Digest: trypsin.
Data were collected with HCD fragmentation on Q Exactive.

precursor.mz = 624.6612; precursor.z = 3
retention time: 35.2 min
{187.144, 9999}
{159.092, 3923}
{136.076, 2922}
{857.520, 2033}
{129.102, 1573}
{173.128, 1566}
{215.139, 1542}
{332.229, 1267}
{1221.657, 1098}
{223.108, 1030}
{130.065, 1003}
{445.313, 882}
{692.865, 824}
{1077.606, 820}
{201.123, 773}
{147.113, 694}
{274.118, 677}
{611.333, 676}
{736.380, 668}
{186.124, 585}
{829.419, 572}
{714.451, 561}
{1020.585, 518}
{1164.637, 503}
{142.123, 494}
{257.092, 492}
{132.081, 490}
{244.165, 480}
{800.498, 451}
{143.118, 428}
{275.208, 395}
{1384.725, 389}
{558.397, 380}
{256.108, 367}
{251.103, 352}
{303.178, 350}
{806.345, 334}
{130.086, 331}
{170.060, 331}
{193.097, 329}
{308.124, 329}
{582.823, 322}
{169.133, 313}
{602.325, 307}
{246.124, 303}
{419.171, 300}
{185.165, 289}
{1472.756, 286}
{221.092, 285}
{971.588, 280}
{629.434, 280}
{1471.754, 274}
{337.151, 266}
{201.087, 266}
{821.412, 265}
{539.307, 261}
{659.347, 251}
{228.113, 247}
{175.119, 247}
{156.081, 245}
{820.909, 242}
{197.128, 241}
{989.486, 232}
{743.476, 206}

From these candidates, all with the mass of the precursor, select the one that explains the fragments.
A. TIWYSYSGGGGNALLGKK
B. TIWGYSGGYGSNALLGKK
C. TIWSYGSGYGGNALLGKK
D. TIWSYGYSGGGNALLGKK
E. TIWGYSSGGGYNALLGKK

C. Totals of matched b and y ions: 15 for A, 13 for B, 22 for C, 19 for D and 16 for E.

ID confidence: very strong, 99%
Peak annotations:
- y1-18, 129.102
- y1-17, 130.086
- immonium Y, 136.076
- y1, 147.113
- immonium W, 159.092
- int(GK), 186.124
- a2, 187.144
- int(YG-28), 193.097
- b2-18, 197.128
- b2, 215.139
- int(YG), 221.092
- int(SY-28), 223.108
- int(WS-28), 246.124
- int(SY), 251.103
- int(WS-18), 256.108
- int(WS), 274.118
- y2, 275.208
- int(SYG), 308.124
- y3, 332.229
- y4, 445.313
- y11^2+, 539.307
- y5, 558.397
- y12^2+, 582.823
- y13-18^2+, 602.325
- y13^2+, 611.333
- y6, 629.434
- y14^2+, 692.865
- y15^2+, 736.380
- y7, 743.476
- y8, 800.498
- y16-17^2+, 820.909
- y16-17^2+ iso1, 821.412
- y16^2+, 829.419
- y9, 857.520
- y10, 1020.585
- y11, 1077.606
- y12, 1164.637
- y13, 1221.657
- y14, 1384.725
- y15, 1471.754
- y15 iso1, 1472.756